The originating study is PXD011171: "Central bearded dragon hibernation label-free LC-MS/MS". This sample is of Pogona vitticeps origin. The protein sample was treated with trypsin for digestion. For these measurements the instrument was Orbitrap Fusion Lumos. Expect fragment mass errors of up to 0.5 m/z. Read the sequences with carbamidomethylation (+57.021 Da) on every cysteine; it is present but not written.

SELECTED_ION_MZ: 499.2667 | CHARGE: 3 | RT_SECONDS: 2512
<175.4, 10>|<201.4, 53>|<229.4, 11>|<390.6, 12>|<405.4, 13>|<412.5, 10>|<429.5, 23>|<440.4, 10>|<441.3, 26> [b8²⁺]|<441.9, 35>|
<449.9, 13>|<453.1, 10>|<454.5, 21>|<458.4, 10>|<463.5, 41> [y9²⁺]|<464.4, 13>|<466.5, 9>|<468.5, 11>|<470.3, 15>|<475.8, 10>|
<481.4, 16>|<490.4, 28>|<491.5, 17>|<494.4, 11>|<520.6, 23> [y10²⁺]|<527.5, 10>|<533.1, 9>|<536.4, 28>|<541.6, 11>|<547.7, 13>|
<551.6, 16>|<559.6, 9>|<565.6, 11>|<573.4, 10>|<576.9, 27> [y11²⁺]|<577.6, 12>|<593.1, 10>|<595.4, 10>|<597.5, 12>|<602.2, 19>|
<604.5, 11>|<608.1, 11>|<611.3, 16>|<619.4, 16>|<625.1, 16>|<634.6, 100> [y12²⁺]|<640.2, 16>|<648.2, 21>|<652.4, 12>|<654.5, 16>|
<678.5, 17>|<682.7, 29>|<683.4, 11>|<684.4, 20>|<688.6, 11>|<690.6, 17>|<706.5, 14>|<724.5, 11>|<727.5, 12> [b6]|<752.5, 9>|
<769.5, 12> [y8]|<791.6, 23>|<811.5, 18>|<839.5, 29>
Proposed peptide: DLDINRPGSVPNAK
Confidence: confident
Modifications: none; Chemical formula: C63H106N20O22; Calculated monoisotopic mass: 1494.7791 Da; Error: -0.5 ppm; Matched intensity: 21%; Cleavages seen: 6 of 13; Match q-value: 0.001